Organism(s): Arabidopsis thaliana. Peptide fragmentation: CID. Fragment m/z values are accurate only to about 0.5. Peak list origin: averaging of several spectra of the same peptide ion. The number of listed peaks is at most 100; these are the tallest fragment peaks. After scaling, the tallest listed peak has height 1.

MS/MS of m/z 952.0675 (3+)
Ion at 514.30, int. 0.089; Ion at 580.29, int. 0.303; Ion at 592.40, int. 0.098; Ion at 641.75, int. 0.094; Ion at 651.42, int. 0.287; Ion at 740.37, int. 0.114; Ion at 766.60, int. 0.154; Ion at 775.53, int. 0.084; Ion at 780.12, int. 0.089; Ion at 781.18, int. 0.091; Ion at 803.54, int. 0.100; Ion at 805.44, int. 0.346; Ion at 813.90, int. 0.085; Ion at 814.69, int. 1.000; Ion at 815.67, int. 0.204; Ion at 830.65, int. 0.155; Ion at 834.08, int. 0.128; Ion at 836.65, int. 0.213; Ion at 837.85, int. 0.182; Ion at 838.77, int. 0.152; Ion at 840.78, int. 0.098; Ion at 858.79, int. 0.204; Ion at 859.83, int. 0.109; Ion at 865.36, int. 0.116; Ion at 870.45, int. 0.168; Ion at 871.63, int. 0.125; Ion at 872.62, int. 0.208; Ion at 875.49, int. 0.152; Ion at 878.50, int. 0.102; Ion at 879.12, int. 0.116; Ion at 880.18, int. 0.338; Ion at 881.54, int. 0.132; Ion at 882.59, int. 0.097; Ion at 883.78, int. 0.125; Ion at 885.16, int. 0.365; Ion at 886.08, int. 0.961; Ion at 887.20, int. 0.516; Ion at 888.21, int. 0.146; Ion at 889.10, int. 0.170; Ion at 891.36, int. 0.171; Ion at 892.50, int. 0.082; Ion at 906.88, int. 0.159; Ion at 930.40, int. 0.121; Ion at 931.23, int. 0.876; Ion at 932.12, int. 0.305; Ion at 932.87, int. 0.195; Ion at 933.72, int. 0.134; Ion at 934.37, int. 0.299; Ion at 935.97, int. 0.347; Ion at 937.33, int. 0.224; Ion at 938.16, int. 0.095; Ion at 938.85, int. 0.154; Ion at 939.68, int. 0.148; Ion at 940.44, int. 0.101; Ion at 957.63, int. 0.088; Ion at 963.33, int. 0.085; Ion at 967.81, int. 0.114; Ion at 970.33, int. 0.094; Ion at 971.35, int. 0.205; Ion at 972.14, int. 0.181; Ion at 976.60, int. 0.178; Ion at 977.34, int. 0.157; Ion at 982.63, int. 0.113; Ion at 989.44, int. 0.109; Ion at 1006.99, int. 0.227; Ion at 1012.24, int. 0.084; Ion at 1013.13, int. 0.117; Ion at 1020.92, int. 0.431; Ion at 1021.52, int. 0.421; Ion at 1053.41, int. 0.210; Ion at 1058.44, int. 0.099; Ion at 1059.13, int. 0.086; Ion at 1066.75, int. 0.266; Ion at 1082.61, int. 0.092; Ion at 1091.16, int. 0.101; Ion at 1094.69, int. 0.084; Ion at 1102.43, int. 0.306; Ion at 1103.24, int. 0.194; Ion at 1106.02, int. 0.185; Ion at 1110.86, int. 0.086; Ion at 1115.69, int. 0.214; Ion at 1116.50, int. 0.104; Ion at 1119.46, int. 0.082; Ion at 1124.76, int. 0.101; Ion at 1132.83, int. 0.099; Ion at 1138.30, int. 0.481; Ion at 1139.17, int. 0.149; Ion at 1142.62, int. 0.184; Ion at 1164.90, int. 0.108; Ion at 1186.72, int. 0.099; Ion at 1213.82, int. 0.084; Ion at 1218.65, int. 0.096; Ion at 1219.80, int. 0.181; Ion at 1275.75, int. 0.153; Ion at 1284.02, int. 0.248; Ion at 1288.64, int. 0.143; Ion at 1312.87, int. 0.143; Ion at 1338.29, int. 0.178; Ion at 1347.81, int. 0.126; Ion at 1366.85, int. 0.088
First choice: (me2)-RSDSGEY(ph)PAFEDSYGDGVYAYQGGK(me2)
Posterior probability: 60%
Other contenders: (me2)-RSDS(ph)GEYPAFEDSYGDGVYAYQGGK(me2) - 15%; (me2)-RS(ph)DSGEYPAFEDSYGDGVYAYQGGK(me2) - 10%; (me2)-RSDSGEYPAFEDS(ph)YGDGVYAYQGGK(me2) - 10%
Localization is not certain.
Fragment annotation for the first candidate:
814.69 → y7
1138.30 → b20++
1020.92 → b18++
885.16 → b15++
1102.43 → b19++
580.29 → y5
651.42 → y6
1053.41 → b9-H2O
815.67 → y7 13C
1142.62 → y11
1219.80 → b21++
976.60 → y18++
1218.65 → b10
775.53 → b13++